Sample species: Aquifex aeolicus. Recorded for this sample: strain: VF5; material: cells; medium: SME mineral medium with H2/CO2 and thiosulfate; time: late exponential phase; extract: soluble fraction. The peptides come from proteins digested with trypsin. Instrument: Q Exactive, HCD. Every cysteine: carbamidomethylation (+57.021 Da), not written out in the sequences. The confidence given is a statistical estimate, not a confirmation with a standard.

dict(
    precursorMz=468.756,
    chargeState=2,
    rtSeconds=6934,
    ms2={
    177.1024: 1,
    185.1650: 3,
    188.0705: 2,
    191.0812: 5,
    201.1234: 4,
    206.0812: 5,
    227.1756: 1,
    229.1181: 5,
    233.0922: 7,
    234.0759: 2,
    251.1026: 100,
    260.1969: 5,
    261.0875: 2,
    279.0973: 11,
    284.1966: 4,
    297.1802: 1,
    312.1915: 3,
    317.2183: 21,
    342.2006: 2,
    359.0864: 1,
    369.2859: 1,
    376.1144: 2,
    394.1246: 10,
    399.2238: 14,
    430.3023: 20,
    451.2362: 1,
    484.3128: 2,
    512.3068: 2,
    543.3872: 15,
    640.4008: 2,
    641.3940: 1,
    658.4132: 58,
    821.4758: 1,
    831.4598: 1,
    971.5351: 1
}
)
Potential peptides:
1. DYDILGLK - very strong
PTMs: none | Explained intensity: 87% | Backbone bonds with an ion: 6 of 7 | Organism: Aquifex aeolicus | Neutral mass: 935.497 Da
Identified fragments: 260.1969 [y2+ +LK], 317.2183 [y3+ +G], 430.3023 [y4+ +L], 543.3872 [y5+ +I], 658.4132 [y6+ +D], 821.4758 [y7+ +Y], 279.0973 [b2+ +DY], 394.1246 [b3+ +D], 640.4008 [y6-H2O+], 261.0875 [b2-H2O+], 376.1144 [b3-H2O+], 251.1026 [a2+], 201.1234 [int. DI-CO], 227.1756 [int. IL], 229.1181 [int. DI], 284.1966 [int. ILG], 342.2006 [int. DIL], 399.2238 [int. DILG]